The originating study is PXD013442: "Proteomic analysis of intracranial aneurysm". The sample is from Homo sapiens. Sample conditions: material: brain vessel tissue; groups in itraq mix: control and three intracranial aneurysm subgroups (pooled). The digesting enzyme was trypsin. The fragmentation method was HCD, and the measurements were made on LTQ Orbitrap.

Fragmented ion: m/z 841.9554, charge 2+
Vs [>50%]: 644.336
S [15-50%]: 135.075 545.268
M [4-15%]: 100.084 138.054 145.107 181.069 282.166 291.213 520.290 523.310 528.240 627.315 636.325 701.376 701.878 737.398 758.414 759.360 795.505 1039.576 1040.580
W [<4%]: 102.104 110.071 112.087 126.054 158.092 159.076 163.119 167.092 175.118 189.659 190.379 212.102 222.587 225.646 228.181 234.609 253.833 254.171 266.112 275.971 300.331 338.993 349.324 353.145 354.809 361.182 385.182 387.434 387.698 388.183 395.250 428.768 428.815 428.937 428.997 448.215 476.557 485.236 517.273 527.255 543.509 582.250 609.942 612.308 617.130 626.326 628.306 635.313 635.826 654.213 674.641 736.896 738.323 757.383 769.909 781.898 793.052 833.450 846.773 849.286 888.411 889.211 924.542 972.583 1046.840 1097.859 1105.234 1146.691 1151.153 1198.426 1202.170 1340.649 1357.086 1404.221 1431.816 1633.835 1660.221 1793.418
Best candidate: [+144.1021]-HIQK[+144.1021]EDVPSE[+57.0215]R
P(correct): 0.90
Modified residues: an iTRAQ 4-plex tag on the N-terminus, an iTRAQ 4-plex tag on K4 and carbamidomethylation on E10
Molecular formula: C66[13C]6H119N21[15N]2O23
Calculated monoisotopic mass: 1681.8991 Da
Precursor error: -1.7 ppm
Backbone bonds with an ion: 10 of 10
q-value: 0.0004
Protein match: Alpha-S1-casein (CSN1S1, P02662)
Position in protein: 95-105
Species: Bos taurus
Neutral mass: 1681.896 Da
Residues whose order the peaks leave open: none
Assigned peaks:
110.071	Imm-H
112.087	Imm-R-17
158.092	y1-17
175.118	y1
254.171	a1
282.166	b1
361.182	y2
395.250	b2
448.215	y3
517.273	K[+144.1021]ED internal
520.290	b6(2+)
523.310	b3
527.255	y4-18
528.240	y4-17
545.268	y4
626.326	y5-18
627.315	y5-17
635.826	y9-18(2+)
636.325	y9-17(2+)
644.336	y5
701.376	y10(2+)
701.878	y10(2+) M+1
759.360	y6
795.505	b4
833.450	prec-17(2+)
888.411	y7
924.542	b5
1039.576	b6
1040.580	b6 M+1